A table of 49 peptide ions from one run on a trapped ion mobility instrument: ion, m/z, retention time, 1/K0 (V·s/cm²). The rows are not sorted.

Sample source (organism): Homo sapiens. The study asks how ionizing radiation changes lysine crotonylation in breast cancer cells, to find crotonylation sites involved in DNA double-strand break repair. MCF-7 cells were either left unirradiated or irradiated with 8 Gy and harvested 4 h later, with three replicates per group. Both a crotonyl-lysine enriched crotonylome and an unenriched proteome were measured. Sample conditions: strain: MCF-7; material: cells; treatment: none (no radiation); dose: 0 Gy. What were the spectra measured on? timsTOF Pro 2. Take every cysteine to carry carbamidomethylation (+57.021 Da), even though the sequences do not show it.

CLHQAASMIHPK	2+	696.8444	6.7	1.034
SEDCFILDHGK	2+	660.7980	18.4	0.963
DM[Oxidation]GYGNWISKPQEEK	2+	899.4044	24.1	1.113
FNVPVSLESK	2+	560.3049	38.4	0.892
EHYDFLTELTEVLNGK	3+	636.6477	83.0	0.844
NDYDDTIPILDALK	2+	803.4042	76.8	1.046
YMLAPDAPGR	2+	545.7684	22.7	0.871
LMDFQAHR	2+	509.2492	11.5	0.860
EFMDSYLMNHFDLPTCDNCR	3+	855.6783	67.3	0.953
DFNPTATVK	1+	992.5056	19.1	1.154
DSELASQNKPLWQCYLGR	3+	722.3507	49.8	0.902
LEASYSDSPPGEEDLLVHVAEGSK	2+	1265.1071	51.6	1.307
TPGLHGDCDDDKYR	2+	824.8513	6.1	1.076
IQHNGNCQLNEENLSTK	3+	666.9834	8.5	0.872
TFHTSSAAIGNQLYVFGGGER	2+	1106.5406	45.5	1.239
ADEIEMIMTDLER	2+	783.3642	77.2	1.086
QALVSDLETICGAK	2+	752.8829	45.0	1.038
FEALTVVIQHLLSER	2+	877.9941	83.0	1.170
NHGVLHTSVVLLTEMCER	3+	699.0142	42.5	0.905
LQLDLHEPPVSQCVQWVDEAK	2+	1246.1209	58.8	1.311
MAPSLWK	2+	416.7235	24.7	0.775
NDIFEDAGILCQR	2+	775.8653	55.5	1.039
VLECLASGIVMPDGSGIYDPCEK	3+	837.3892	69.1	0.980
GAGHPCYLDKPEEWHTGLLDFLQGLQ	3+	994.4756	78.8	1.024
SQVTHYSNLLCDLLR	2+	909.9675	61.2	1.155
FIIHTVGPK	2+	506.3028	17.8	0.874
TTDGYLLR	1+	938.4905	18.0	1.137
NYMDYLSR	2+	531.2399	32.6	0.879
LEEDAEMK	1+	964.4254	6.9	1.126
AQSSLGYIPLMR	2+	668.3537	51.0	0.979
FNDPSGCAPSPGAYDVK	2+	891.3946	26.2	1.104
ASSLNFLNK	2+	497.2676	26.6	0.825
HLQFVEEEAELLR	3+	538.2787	50.7	0.858
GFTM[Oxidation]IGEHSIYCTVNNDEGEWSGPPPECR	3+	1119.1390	48.6	1.050
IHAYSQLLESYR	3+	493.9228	30.5	0.810
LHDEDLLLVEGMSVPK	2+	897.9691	56.6	1.120
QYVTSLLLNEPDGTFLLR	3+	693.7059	79.6	0.887
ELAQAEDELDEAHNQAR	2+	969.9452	19.4	1.133
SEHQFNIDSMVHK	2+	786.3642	19.9	1.061
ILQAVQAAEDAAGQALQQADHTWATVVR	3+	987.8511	85.1	1.171
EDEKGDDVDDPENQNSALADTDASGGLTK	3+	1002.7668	27.2	1.016
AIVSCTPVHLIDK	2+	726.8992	31.7	1.063
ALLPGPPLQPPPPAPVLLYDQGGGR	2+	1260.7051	78.0	1.344
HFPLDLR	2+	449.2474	27.9	0.861
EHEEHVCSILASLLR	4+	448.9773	55.8	0.788
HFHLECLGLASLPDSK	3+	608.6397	46.0	0.869
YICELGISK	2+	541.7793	25.0	0.876
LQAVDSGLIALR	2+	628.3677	47.4	0.966
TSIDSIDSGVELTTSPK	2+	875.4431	41.5	1.147